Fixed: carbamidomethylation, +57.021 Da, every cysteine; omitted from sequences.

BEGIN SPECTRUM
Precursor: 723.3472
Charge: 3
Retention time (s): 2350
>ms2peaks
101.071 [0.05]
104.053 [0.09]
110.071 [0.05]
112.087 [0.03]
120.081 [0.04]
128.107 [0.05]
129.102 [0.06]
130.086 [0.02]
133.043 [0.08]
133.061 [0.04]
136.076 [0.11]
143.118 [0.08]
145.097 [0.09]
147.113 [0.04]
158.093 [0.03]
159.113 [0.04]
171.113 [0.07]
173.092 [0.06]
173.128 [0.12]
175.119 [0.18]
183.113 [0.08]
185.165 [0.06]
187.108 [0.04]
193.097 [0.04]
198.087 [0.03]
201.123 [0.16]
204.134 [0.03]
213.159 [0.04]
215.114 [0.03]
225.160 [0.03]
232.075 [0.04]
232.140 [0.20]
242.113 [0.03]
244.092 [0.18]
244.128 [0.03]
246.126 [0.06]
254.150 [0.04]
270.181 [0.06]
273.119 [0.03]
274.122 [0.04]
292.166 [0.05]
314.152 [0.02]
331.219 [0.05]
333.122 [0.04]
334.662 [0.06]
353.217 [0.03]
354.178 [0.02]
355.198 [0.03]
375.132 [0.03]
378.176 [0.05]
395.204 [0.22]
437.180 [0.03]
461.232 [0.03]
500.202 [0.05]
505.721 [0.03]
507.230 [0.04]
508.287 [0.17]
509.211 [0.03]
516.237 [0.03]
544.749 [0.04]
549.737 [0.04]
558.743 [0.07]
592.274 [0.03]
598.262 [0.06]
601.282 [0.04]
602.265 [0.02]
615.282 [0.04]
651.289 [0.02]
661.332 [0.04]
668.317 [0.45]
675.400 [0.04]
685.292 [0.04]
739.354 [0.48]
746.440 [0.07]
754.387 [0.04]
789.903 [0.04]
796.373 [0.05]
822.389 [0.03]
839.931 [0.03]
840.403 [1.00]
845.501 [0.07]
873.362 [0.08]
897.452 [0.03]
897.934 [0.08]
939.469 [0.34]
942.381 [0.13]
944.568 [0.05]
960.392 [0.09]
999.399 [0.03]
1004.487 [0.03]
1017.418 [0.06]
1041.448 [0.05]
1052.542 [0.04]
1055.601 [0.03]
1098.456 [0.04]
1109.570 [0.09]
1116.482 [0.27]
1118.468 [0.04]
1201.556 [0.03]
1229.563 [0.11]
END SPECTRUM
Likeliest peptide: VTMEHSGMSVGLVTACLYGR [0.99]
Elemental formula: C91H150N26O29S3 | Monoisotopic mass: 2167.0224 Da | Precursor error: -1.2 ppm | Matched intensity: 74% | Bonds covered: 15 of 19 | Protein match: Biotinidase-like (LOC123730898, A0ABM3E298) | Location: 105-124 | Taxon: Salmo salar | Observed mass: 2167.020 Da
Peak identities: 175.119: y1 +R, 232.140: y2 +G, 395.204: y3 +Y, 508.287: y4 +L, 668.317: y5 +C, 334.662: y5++, 739.354: y6 +A, 840.403: y7 +T, 939.469: y8 +V, 1109.570: y10 +GL, 201.123: b2 +VT, 598.262: b5 +MEH, 685.292: b6 +S, 873.362: b8 +GM, 437.180: b8++, 960.392: b9 +S, 1116.482: b11 +VG, 558.743: b11++, 1229.563: b12 +L, 615.282: b12++, 158.093: y1-NH3, 215.114: y2-NH3, 378.176: y3-NH3, 651.289: y5-NH3, 822.389: y7-H2O, 461.232: y8-H2O++, 183.113: b2-H2O, 314.152: b3-H2O, 942.381: b9-H2O, 1041.448: b10-H2O, 549.737: b11-H2O++, 173.128: a2, 143.118: int. GL-CO, 145.097: int. TA-CO, 159.113: int. SV-CO, 171.113: int. GL, 173.092: int. TA, 185.165: int. LV-CO, 187.108: int. SV, 213.159: int. LV, 232.075: int. AC, 244.128: int. SVG, 246.126: int. CL-CO, 270.181: int. VGL, 274.122: int. CL, 333.122: int. TAC, 104.053: Imm-M, 110.071: Imm-H, 112.087: Imm-R-NH3, 133.043: Imm-C(cam), 136.076: Imm-Y

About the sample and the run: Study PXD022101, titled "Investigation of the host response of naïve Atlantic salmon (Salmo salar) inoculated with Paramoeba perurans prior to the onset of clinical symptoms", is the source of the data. The sample was prepared from Salmo salar. Conditions of this sample: material: blood serum. The proteins had been digested by trypsin. Spectra were recorded on Q Exactive using HCD fragmentation.